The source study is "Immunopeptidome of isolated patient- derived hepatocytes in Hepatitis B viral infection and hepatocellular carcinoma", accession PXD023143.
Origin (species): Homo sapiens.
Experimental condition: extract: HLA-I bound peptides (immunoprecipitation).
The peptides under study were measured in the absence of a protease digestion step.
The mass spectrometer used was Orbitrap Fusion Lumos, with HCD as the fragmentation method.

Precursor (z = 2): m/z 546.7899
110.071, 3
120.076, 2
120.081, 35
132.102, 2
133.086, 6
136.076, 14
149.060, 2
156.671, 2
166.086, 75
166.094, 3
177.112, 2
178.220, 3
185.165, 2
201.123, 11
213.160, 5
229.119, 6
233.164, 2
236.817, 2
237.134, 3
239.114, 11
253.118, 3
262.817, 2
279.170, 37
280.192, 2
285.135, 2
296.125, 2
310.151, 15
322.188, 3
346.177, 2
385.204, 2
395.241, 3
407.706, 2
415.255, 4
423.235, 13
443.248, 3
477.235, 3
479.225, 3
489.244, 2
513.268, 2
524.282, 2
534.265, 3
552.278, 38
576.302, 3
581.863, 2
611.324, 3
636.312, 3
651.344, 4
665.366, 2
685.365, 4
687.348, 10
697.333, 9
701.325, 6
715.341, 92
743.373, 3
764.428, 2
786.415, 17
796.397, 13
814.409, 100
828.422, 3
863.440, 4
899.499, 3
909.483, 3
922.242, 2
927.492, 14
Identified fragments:
  814.41 b_7
  715.34 b_6
  166.09 y_1
  552.28 b_5
  279.17 y_2
  120.08 imm(F)
  786.42 a_7
  310.15 b_3
  136.08 imm(Y)
  927.49 b_8
  796.40 b_7-H2O
  423.24 b_4
  239.11 b_2
  687.35 a_6
  697.33 b_6-H2O
  213.16 int. VL
  909.48 b_8-H2O
  534.27 b_5-H2O
  899.50 a_8
  395.24 a_4
  110.07 imm(H)
  477.24 int. ALEY
  322.19 int. HAL
  407.71 b_7 2+
  524.28 a_5
  185.17 int. VL-CO
Possible peptides:
#1 THALEYVLF | very strong, 99%
Calculated monoisotopic mass: 1091.5651 Da; Explained intensity: 81%; Backbone bonds with an ion: 7 of 8; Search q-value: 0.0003; Neutral mass: 1091.565 Da; Residues the ladder does not order: T1-H2